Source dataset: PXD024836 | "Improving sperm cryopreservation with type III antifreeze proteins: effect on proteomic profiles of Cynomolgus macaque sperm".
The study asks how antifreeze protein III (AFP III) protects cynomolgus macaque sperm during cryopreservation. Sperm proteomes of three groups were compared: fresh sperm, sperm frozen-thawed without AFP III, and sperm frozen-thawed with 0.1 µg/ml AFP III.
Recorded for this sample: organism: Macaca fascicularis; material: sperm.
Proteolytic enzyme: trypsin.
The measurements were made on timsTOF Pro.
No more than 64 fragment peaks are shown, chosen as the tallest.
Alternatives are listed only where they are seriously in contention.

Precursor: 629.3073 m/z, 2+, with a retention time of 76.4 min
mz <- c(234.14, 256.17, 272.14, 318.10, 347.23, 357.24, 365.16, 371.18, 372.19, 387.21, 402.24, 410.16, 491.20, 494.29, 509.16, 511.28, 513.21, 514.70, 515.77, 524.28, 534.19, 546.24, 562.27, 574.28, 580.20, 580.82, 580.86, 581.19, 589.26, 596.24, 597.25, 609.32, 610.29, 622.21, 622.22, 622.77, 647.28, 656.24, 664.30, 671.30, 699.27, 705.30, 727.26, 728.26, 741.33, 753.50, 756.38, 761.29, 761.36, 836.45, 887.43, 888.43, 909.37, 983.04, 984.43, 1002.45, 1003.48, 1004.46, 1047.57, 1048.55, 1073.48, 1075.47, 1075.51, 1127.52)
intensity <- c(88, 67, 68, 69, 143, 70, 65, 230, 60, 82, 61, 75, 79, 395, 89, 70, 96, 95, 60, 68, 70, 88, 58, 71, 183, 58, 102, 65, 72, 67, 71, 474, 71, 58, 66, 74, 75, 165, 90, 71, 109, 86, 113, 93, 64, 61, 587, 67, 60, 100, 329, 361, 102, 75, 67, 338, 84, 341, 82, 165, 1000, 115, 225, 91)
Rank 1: ALADMFDFLSK, 99%
Modified residues: none
Elemental formula: C58H88N12O17S
Calculated monoisotopic mass: 1256.6111 Da
Bond coverage: 8 of 10
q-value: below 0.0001
Precursor neutral mass: 1256.600 Da
Annotated peaks:
y9	1073.48
y6	756.38
y5	609.32
y4	494.29
y7 13C	888.43
y8	1002.45
y7	887.43
b4	371.18
y3	347.23
y2	234.14
int(FDF)	410.16
b3	256.17
y8-H2O	984.43